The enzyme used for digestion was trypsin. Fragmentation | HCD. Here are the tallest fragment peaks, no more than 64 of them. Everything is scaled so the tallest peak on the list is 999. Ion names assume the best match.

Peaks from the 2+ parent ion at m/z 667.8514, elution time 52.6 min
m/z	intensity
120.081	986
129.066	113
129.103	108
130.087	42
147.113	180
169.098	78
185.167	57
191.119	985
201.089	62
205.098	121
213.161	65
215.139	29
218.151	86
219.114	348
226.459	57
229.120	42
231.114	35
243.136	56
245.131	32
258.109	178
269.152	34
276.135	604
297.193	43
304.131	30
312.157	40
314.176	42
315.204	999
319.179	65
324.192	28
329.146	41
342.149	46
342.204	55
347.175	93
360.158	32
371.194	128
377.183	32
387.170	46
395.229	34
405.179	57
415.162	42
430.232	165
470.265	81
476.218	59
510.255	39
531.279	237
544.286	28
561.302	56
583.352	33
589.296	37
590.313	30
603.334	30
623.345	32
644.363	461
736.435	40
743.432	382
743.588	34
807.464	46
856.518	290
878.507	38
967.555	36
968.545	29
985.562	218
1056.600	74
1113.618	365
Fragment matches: {"y1": 147.113, "y3": 395.229, "y4": 510.255, "y5": 623.345, "y6": 736.435, "y7": 807.464, "y8": 878.507, "b2": 229.120, "y1-H2O": 129.103, "y1-NH3": 130.087, "imm(F)": 120.081}
Top candidate: LDNNAALLDFTK - 99%
Modified residues: none; Bonds covered: 8 of 11
Probable co-eluting peptide: AFGAELVLTDPAK/2 at m/z 666.36, with y2 218.151, b2 219.114, b3 276.135, y3 315.204, b4 347.175, y4 430.232, b5 476.218, y5 531.279, y6 644.363, y7 743.432, y8 856.518, y9 985.562, y10 1056.600, y11 1113.618